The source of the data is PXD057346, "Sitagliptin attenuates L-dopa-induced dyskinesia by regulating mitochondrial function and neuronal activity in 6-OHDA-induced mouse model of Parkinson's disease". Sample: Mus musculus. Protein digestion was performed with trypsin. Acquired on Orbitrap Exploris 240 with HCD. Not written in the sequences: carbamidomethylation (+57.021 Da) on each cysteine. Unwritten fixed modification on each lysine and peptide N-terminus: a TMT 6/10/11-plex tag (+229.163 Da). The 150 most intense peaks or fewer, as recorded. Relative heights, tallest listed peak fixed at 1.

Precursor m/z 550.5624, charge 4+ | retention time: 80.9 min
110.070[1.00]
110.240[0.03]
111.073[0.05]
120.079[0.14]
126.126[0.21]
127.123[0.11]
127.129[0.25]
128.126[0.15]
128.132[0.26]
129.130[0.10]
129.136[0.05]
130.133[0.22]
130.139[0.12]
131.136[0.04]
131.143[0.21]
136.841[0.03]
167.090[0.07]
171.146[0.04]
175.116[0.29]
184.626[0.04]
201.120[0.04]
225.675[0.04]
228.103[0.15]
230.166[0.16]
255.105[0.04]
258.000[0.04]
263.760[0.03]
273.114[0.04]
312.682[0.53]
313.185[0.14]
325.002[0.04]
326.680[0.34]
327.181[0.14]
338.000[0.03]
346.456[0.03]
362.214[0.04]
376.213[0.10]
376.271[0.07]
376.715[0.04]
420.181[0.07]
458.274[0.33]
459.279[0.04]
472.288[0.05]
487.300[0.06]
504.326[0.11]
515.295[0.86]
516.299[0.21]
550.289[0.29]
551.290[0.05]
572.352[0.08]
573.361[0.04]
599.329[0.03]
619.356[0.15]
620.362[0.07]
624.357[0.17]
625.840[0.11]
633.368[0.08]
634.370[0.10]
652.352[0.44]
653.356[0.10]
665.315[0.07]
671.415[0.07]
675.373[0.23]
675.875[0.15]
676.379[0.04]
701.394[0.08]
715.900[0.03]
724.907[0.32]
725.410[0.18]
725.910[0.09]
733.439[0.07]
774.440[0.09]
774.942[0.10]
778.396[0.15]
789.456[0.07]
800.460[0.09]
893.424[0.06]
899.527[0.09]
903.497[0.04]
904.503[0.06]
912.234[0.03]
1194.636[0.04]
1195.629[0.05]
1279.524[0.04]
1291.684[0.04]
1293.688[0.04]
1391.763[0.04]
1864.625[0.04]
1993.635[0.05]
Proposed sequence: LN[+0.9840]GHVVVKDLDIFDR
Assignment confidence: high
Chemical formula: C94[13C]8H165N23[15N]2O28; Calculated monoisotopic mass: 2198.2465 Da; Explained intensity: 72%; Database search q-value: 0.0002
Fragment assignments: H immonium at 110.070, b3+ at 515.295, b4+ at 652.352, b4++ at 326.680, b2+ at 458.274, y10++ at 724.907, y1+ at 175.116, reporter ion at 128.132, reporter ion at 127.129, y9++ at 675.373, reporter ion at 130.133, reporter ion at 126.126, b3+ 13C at 516.299, reporter ion at 131.143, y10++ 13C at 725.410, a4+ at 624.357, whole tag at 230.166, reporter ion at 128.126, y6+ at 778.396, y9++ 13C at 675.875, F immonium at 120.079, b4++ 13C at 327.181, reporter ion at 130.139, reporter ion at 127.123, y8++ at 625.840, b5++ at 376.213, reporter ion at 129.130, b4+ 13C at 653.356, y11++ 13C at 774.942, y11++ at 774.440, y10++ 13C2 at 725.910, internal-KDLD at 701.394, internal-VKD at 572.352, internal-VVKD at 671.415, y3-NH3+ at 420.181, y5+ at 665.315, y7+ at 893.424, a3+ at 487.300, reporter ion at 129.136, H immonium 13C at 111.073, y9++ 13C2 at 676.379, b5++ 13C at 376.715, b2+ 13C at 459.279, reporter ion at 131.136, y2-NH3+ at 273.114, internal-VKD 13C at 573.361, y10-H2O++ at 715.900